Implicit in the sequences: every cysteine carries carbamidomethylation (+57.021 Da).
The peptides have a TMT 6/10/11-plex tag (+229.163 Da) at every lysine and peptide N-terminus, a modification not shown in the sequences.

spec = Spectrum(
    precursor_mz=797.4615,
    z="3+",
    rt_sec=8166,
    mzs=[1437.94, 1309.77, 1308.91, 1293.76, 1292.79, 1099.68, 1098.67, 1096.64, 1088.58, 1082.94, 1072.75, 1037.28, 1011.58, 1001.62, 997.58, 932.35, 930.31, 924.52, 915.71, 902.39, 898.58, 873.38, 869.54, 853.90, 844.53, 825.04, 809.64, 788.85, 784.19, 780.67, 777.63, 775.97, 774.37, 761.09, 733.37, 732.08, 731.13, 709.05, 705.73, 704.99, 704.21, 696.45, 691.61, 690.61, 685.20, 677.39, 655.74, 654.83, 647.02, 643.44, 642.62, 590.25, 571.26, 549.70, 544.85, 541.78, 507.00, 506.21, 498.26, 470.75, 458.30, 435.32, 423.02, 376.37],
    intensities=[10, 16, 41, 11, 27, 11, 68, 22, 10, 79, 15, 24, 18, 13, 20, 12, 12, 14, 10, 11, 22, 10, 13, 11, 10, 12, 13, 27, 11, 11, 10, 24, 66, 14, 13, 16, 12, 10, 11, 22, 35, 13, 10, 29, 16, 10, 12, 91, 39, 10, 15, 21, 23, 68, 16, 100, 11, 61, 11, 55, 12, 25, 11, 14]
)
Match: VGVEALAAAAPLPAGVPDADK
Match probability: 99%
Modifications: only the fixed ones | Molecular formula: C102[13C]8H182N24[15N]2O32 | Monoisotopic mass: 2389.3623 Da | Error: +0.2 ppm | Intensity explained: 46% | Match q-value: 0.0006 | Protein match: KxDL domain-containing protein (PAPYR_3964, A0ABQ8UQS7) | Species: Paratrimastix pyriformis | Neutral mass: 2389.363 Da | Residues the ladder does not order: V1-A5, L6-A7, D18-D20
Peak assignments: [(376.37, "y1"), (541.78, "b10++"), (549.70, "y9++"), (590.25, "b11++"), (647.02, "b12++"), (654.83, "y11++"), (677.39, "y4"), (690.61, "y12++"), (731.13, "b14++"), (774.37, "y5"), (853.90, "y16++"), (869.54, "b7"), (873.38, "y6"), (1001.62, "y8"), (1011.58, "b9"), (1098.67, "y9"), (1099.68, "y9 13C"), (1292.79, "b12"), (1293.76, "b12 13C"), (1308.91, "y11"), (1309.77, "y11 13C")]

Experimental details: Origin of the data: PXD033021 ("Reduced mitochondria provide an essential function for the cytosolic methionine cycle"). Sample from Paratrimastix pyriformis. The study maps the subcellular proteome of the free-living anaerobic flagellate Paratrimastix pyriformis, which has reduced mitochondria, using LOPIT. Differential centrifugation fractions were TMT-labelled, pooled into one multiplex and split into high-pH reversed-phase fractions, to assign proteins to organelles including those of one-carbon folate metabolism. Sample details: material: cells; tmt channels: differential centrifugation subcellular fractions (LOPIT). Proteins were subjected to digestion with trypsin. For these measurements the instrument was Orbitrap Fusion and fragmentation was done by CID. Fragment masses are of low resolution, good to about 0.5 m/z.